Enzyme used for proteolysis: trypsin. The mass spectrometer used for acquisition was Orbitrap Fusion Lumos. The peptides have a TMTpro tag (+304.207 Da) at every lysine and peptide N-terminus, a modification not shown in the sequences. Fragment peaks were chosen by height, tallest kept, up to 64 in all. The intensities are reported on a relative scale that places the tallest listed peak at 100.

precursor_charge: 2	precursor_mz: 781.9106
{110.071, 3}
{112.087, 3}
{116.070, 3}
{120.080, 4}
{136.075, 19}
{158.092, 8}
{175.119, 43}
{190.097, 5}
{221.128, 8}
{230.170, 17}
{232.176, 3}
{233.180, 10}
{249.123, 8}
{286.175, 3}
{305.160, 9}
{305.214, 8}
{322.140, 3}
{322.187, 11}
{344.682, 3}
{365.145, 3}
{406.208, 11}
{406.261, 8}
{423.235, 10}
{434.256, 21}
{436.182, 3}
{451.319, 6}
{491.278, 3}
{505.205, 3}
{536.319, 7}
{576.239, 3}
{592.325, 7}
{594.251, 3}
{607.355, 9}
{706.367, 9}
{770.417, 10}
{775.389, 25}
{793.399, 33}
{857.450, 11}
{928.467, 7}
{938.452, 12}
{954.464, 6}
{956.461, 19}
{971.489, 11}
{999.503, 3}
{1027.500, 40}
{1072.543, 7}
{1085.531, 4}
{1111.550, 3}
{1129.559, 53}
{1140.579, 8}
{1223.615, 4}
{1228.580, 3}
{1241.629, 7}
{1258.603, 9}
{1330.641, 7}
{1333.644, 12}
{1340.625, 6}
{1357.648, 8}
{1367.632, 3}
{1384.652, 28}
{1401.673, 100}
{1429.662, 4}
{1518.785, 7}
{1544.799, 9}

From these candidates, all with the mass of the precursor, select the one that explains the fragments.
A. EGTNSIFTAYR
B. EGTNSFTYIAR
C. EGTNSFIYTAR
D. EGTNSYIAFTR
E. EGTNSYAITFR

E; EGTNSYAITFR.

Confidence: high, 99%
Marked peaks: imm. R-17 112.087, imm. F 120.080, imm. Y 136.075, y1-17 158.092, y1 175.119, int TF-28 221.128, int TF 249.123, int AIT 286.175, y2-17 305.160, whole tag 305.214, int SYA 322.140, y2 322.187, int NSY 365.145, y3-17 406.208, a1 406.261, y3 423.235, b1 434.256, int NSYA 436.182, b2 491.278, y4 536.319, b3 592.325, y5 607.355, b4 706.367, y6 770.417, b5-18 775.389, b5 793.399, y7 857.450, a6 928.467, b6-18 938.452, y8-17 954.464, b6 956.461, y8 971.489, a7 999.503, b7 1027.500, y9 1072.543, y10-18 1111.550, y10 1129.559, b8 1140.579, b9-18 1223.615, b9 1241.629